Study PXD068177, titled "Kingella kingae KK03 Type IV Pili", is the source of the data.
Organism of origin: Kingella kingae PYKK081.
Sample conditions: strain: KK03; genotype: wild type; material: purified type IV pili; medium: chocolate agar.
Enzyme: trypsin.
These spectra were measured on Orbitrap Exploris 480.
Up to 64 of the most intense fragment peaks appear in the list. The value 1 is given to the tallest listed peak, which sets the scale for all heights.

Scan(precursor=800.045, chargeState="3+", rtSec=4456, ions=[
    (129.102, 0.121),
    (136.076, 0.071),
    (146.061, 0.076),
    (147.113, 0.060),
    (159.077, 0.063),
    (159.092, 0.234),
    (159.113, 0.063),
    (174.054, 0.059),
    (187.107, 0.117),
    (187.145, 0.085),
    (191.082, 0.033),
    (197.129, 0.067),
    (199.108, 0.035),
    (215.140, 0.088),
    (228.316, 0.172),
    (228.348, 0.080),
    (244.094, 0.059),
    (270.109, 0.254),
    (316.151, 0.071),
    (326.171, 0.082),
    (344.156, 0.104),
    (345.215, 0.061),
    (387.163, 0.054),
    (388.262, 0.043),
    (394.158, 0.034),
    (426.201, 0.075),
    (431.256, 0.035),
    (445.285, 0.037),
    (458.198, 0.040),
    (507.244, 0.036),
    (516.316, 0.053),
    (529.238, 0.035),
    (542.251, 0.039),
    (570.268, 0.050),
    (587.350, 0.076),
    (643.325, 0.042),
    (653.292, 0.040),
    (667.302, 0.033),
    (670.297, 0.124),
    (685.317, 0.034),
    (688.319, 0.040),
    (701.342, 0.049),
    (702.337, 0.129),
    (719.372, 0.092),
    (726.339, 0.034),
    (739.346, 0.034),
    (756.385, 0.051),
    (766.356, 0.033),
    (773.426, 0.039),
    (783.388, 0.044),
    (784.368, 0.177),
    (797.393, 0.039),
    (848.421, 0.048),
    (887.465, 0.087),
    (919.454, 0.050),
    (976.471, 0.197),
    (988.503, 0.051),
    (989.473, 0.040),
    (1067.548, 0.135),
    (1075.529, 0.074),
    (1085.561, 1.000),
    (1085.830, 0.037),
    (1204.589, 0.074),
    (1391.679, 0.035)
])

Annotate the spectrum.
* 147.113 = y1
* 388.262 = y4
* 445.285 = y5
* 516.316 = y6
* 587.350 = y7
* 887.465 = y10
* 988.503 = y11
* 1085.561 = y12
* 215.140 = b2
* 507.244 = b4
* 670.297 = b5
* 129.102 = y1-H2O
* 1067.548 = y12-H2O
* 197.129 = b2-H2O
* 326.171 = b3-H2O
* 187.145 = a2
* 159.077 = internal AS
* 199.108 = internal PT
* 387.163 = internal ASNN
* 136.076 = imm(Y)
* 159.092 = imm(W)

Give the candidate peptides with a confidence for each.
1. LTEYYASNNAWPTDNAAAGVAAK (prob. 99%)

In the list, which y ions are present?
y1, y4, y5, y6, y7, y10, y11 and y12.